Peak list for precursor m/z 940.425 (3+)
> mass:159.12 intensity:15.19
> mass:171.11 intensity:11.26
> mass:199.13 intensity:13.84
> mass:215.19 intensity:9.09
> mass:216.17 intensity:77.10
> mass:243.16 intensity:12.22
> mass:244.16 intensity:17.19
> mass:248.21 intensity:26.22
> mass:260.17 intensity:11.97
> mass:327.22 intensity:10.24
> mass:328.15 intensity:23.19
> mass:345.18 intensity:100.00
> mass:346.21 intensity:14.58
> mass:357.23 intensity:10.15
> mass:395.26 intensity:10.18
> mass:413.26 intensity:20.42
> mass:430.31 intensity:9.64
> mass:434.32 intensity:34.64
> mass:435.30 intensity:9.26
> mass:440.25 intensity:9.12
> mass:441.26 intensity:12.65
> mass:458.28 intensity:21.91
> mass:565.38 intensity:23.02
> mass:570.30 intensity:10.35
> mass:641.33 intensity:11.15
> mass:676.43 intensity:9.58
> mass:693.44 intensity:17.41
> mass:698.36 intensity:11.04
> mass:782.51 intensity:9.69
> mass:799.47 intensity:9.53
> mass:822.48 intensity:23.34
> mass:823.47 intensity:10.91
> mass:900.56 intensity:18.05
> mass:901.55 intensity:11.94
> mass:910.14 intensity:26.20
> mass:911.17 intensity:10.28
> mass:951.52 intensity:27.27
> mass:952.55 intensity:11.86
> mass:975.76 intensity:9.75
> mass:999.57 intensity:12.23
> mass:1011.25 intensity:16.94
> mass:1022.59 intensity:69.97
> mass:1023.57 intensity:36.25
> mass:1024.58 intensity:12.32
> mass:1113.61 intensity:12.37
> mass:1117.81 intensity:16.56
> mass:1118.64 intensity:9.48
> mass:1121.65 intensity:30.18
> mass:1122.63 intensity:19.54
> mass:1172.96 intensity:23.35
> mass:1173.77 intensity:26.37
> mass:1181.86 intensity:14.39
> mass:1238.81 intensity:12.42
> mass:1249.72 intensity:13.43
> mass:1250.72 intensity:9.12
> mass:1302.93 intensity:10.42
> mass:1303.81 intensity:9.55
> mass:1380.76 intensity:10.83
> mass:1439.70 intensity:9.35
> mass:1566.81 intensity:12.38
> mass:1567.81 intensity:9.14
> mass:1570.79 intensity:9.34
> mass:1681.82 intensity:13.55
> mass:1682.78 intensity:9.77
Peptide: TNEIQNVAMHDGEMQVAEEQMWTK (secure, 99%)
Modifications: none
Bonds covered: 19 of 23
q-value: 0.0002
Source protein: 73 kDa paraflagellar rod protein (PFRC, Q26789)
Protein positions: 197-220
Protein's organism: Trypanosoma brucei
Precursor neutral mass: 2818.253 Da
Ion assignments: 159.12 = imm. W | 199.13 = b2-NH3 | 216.17 = b2 | 248.21 = y2 | 327.22 = b3-H2O | 328.15 = b3-NH3 | 345.18 = b3 | 430.31 = a4 | 434.32 = y3 | 435.30 = y3+i | 440.25 = b4-H2O | 441.26 = b4-NH3 | 458.28 = b4 | 565.38 = y4 | 676.43 = y5-NH3 | 693.44 = y5 | 799.47 = b7 | 822.48 = y6 | 823.47 = y6+i | 910.14 = y15^2 | 951.52 = y7 | 952.55 = y7+i | 975.76 = y16^2 | 999.57 = b18^2 | 1011.25 = y17^2 | 1022.59 = y8 | 1023.57 = y8+i | 1117.81 = y19^2 | 1121.65 = y9 | 1122.63 = y9+i | 1181.86 = y20^2 | 1249.72 = y10 | 1250.72 = y10+i | 1302.93 = y22^2 | 1380.76 = y11 | 1439.70 = b13 | 1566.81 = y13 | 1567.81 = y13+i | 1570.79 = b14 | 1681.82 = y14 | 1682.78 = y14+i

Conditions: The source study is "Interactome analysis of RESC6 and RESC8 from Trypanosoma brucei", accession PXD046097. Taxonomy: Trypanosoma brucei. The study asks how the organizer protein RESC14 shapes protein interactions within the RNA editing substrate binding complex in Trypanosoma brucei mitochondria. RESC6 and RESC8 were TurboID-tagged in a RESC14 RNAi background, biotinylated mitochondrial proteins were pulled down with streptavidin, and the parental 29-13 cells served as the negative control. Recorded for this sample: strain: procyclic form 29-13; material: mitochondrial extract; extract: streptavidin pulldown of biotinylated proteins; genotype: RESC8-TurboID, RESC14 RNAi. Protease: trypsin. The fragmentation method was HCD, and the measurements were made on Orbitrap Fusion Lumos. Expect fragment mass errors of up to 0.5 m/z.